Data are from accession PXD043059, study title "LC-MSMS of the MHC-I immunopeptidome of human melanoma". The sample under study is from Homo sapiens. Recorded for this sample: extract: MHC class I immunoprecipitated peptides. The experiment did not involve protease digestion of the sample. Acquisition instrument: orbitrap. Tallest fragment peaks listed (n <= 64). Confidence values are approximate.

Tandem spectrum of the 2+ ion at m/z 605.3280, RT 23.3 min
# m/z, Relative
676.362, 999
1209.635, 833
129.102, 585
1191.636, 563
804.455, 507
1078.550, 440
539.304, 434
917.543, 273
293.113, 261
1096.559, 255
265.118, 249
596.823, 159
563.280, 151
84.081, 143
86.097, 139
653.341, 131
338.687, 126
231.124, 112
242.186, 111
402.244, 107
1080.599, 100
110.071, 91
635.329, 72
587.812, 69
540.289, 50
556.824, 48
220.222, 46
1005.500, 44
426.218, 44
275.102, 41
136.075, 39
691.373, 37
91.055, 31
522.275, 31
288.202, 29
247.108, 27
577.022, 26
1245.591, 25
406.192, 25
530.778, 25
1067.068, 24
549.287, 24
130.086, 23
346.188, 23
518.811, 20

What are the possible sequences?
EYLKHHNRI (99%)

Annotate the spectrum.
mz,ion
84.08,K-NH3 immonium
86.10,L/I immonium
110.07,H immonium
136.08,Y immonium
242.19,internal LK
265.12,a2
275.10,b2-H2O
288.20,y2
293.11,b2
338.69,y5++
402.24,y3
406.19,b3
522.28,y4-NH3
530.78,b8-H2O++
539.30,y4
653.34,b5-H2O
676.36,y5
804.46,y6
917.54,y7
1078.55,b8
1080.60,y8